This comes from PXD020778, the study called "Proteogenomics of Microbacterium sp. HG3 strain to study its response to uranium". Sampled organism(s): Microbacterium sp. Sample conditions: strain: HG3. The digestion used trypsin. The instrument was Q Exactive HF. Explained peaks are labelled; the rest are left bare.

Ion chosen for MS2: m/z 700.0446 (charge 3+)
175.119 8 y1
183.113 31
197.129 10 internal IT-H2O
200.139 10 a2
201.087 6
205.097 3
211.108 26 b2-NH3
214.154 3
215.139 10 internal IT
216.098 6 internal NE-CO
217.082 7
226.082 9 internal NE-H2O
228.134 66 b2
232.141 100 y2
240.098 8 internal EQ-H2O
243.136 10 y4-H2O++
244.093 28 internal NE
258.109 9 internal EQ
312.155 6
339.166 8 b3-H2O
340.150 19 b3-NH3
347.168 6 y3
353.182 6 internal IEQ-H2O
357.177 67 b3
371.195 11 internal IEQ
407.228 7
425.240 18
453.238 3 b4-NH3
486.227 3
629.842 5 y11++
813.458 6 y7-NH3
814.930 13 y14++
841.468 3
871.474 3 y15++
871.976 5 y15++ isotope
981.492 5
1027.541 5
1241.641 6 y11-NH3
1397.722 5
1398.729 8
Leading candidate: LNEIEQIADEITIIRDGR, very likely
Mods: none | Molecular formula: C89H152N26O32 | Matched intensity: 80% | Bonds covered: 7 of 17 | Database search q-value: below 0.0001